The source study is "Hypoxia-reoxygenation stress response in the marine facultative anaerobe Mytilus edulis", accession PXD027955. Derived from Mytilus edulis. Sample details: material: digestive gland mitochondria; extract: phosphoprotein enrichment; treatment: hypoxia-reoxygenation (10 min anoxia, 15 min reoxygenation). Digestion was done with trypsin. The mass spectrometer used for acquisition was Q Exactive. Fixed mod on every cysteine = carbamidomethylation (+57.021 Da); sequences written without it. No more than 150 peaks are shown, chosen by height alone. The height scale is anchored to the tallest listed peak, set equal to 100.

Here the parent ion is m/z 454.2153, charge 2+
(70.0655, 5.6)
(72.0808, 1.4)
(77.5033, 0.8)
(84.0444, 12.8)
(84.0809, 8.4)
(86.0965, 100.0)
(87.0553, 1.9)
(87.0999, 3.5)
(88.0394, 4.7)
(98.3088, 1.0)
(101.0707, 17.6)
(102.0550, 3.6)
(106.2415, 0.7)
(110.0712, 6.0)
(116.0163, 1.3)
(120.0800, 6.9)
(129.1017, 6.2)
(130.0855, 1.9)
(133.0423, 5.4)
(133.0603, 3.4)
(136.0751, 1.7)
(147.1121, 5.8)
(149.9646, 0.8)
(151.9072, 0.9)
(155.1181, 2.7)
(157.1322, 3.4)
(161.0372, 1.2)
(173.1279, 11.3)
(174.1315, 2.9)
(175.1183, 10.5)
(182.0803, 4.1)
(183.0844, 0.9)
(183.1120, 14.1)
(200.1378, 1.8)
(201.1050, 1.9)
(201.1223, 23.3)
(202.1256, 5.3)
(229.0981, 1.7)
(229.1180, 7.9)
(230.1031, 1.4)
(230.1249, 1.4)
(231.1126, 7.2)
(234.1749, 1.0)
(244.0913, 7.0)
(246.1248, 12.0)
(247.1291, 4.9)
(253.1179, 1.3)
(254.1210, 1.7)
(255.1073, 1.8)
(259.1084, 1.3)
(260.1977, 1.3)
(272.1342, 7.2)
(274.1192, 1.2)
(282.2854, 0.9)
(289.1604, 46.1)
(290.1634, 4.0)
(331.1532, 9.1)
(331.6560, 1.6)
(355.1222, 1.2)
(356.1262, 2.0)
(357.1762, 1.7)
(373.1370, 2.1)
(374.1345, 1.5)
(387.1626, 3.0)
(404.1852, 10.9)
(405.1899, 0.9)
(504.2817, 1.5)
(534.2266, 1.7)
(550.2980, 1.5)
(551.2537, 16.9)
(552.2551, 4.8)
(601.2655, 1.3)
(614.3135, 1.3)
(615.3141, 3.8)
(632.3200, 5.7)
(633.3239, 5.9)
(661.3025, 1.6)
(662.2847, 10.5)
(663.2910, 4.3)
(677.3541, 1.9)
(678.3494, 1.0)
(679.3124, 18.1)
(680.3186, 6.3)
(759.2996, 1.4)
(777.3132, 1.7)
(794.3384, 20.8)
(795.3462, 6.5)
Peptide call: LDQFDNR (almost certain)
Modified residues: none | Formula: C38H58N12O14 | Precursor mass error: -3.9 ppm | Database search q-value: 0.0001
Ions assigned: 175.1183 (y1), 289.1604 (y2), 404.1852 (y3), 551.2537 (y4), 679.3124 (y5), 794.3384 (y6), 229.1180 (b2), 357.1762 (b3), 272.1342 (y2-NH3), 387.1626 (y3-NH3), 534.2266 (y4-NH3), 661.3025 (y5-H2O), 662.2847 (y5-NH3), 331.1532 (y5-H2O^2), 777.3132 (y6-NH3), 201.1223 (a2), 244.0913 (int DQ), 84.0444 (imm Q-NH3), 86.0965 (imm L/I), 87.0553 (imm N), 88.0394 (imm D), 101.0707 (imm Q), 120.0800 (imm F), 87.0999 (imm L/I 13C), 202.1256 (a2 13C), 290.1634 (y2 13C), 331.6560 (y5-H2O^2 13C), 405.1899 (y3 13C), 552.2551 (y4 13C), 663.2910 (y5-NH3 13C), 680.3186 (y5 13C), 795.3462 (y6 13C)